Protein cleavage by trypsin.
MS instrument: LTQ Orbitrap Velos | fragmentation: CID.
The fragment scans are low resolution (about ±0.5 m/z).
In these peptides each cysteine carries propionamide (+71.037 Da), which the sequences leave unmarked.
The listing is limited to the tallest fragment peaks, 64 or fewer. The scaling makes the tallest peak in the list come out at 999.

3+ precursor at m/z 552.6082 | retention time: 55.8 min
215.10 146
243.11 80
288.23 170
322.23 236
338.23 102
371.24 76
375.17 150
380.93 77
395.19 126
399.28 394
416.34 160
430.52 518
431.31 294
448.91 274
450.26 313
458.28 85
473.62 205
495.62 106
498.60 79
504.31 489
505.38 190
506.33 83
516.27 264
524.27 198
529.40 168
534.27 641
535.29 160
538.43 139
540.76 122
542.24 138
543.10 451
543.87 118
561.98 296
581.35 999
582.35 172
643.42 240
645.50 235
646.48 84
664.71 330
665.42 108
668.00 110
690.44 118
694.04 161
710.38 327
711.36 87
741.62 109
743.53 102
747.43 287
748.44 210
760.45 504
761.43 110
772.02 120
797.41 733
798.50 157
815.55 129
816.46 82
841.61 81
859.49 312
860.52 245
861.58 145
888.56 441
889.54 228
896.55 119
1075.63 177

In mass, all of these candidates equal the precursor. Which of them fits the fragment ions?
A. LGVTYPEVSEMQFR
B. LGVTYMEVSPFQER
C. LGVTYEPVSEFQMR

Option A. Counting the matched b and y ions gives 18 for A, 10 for B and 16 for C.

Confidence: 0.99
Fragment assignments: y2 (322.23), b4 (371.24), b7++ (380.93), y6++ (399.28), b8++ (430.52), y7++ (448.91), y3 (450.26), b10-H2O++ (529.40), b5 (534.27), b5 isotope (535.29), b10++ (538.43), y9++ (561.98), y4 (581.35), y4 isotope (582.35), y10++ (643.42), b12++ (668.00), y11++ (694.04), y5 (710.38), y5 isotope (711.36), b13++ (741.62), y12++ (743.53), b7 (760.45), b7 isotope (761.43), y13++ (772.02), y6 (797.41), y6 isotope (798.50), b8 (859.49), y7 (896.55), b10 (1075.63)